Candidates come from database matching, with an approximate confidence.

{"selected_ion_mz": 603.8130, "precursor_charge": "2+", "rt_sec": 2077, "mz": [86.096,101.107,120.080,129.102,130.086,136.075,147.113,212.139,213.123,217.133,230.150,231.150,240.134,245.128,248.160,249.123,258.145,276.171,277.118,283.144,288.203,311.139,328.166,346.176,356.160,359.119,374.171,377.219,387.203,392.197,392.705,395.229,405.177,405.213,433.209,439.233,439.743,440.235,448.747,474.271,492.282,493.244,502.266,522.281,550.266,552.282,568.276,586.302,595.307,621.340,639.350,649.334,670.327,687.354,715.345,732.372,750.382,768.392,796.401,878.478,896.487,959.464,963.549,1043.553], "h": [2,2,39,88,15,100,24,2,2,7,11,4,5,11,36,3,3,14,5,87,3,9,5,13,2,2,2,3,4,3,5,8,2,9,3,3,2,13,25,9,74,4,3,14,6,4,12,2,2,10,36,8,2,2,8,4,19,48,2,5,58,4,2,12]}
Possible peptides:
* YFKEFPFTK [near certain, 99%]
Theoretical neutral mass: 1205.6121 Da
Error: -0.5 ppm
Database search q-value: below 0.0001
Precursor neutral mass: 1205.611 Da
Order taken from the database: none
Peak labels:
136.075	immonium Y
129.102	y1-H2O
283.144	a2
492.282	y4
896.487	y7
768.392	y6
120.080	immonium F
248.160	y2
639.350	y5
448.747	y7++
147.113	y1
750.382	y6-H2O
130.086	y1-NH3
276.171	FK internal
522.281	y8++
346.176	PFT internal
440.235	y7-NH3++
1043.553	y8
568.276	b4
230.150	y2-H2O
245.128	FP internal
621.340	y5-H2O
405.213	FKE internal
311.139	b2
474.271	y4-H2O
715.345	b5
395.229	y3
217.133	FP-CO internal
550.266	b4-H2O
878.478	y7-H2O
277.118	EF internal
240.134	KE-H2O internal
328.166	PFT-H2O internal
493.244	FPFT internal
959.464	b7
552.282	FKEF internal
387.203	FKE-H2O internal
439.233	b3
249.123	FT internal
258.145	KE internal
502.266	KEFP internal
377.219	y3-H2O
392.197	FPF internal
374.171	EFP internal
356.160	EFP-H2O internal
101.107	immonium K
687.354	a5
439.743	y7-H2O++

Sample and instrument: Source species: Prevotella intermedia ATCC 25611 = DSM 20706. Sample details: strain: ATCC 25611; medium: brain-heart infusion and tryptic soy broth with hemin, vitamin K and cysteine; time: 24 h growth. Enzyme used for proteolysis: trypsin. Analysis was carried out on Orbitrap Fusion Lumos.